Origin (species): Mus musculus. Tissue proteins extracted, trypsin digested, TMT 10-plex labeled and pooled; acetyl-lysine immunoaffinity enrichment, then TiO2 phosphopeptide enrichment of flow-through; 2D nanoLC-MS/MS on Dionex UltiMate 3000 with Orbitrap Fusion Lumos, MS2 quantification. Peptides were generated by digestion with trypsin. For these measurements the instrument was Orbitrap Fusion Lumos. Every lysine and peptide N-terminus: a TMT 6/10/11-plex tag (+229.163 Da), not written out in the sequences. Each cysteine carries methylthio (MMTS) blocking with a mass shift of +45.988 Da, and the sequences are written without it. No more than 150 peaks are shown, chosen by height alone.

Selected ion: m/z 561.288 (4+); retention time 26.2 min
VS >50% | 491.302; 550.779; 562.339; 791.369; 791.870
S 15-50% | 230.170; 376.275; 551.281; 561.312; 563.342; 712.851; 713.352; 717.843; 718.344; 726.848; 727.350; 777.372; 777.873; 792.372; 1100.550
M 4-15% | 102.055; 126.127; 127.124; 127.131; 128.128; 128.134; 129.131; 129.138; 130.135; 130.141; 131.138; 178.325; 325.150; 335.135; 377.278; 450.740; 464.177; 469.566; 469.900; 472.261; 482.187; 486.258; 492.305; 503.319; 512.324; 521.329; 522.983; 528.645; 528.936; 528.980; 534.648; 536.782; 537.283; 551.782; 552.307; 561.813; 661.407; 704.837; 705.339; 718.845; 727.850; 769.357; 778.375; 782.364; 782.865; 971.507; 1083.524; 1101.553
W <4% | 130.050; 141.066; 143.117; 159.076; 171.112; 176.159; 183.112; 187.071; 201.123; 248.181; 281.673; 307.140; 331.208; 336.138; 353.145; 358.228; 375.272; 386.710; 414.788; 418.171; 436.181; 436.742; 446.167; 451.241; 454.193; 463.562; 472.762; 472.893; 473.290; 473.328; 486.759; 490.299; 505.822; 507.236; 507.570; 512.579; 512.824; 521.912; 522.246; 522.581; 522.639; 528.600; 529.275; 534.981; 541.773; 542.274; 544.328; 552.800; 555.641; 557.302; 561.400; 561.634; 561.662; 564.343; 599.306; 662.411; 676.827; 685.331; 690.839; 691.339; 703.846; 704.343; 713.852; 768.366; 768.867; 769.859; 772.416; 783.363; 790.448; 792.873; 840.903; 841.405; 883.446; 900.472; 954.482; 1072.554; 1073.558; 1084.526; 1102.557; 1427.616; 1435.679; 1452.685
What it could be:
#1 QREEQAEPDGT[Dehydrated]EVADK (prob. 0.80)
#2 QREEQAEPD[Dehydrated]GTEVADK (prob. 0.10)
Localization is not certain.
Fragment assignments (best match):
376.275 y1+
491.302 y2+
281.673 y3++
661.407 y4+
331.208 y4++
790.448 y5+
358.228 b1+
772.416 b4+
386.710 b4++
900.472 b5+
450.740 b5++
971.507 b6+
486.258 b6++
1100.550 b7+
550.779 b7++
599.306 b8++
685.331 b10++
1452.685 b11+
726.848 b11++
791.369 b12++
840.903 b13++
473.290 y2-H2O+
544.328 y3-H2O+
727.350 y12-NH3++
883.446 b5-NH3+
954.482 b6-NH3+
1083.524 b7-NH3+
541.773 b7-H2O++
717.843 b11-H2O++
782.364 b12-H2O++
1072.554 a7+
141.066 GT[Dehydrated] internal
143.117 VA-CO internal
159.076 AD-CO internal
171.112 VA internal
187.071 AD internal
353.145 PDGT[Dehydrated] internal
482.187 PDGT[Dehydrated]E internal
102.055 immonium E
230.170 whole tag
126.127 tag reporter
127.124 tag reporter
127.131 tag reporter
128.128 tag reporter
128.134 tag reporter
129.131 tag reporter
129.138 tag reporter
130.135 tag reporter
130.141 tag reporter
131.138 tag reporter
377.278 y1+ iso1
451.241 b5++ iso1
486.759 b6++ iso1
492.305 y2+ iso1
542.274 b7-H2O++ iso1
551.281 b7++ iso1
551.782 b7++ iso2
662.411 y4+ iso1
718.344 b11-H2O++ iso1
718.845 b11-H2O++ iso2
727.850 y12-NH3++ iso1
782.865 b12-H2O++ iso1
783.363 b12-H2O++ iso2
791.870 b12++ iso1
792.372 b12++ iso2
792.873 b12++ iso3
841.405 b13++ iso1
1073.558 a7+ iso1
1084.526 b7-NH3+ iso1
1101.553 b7+ iso1
1102.557 b7+ iso2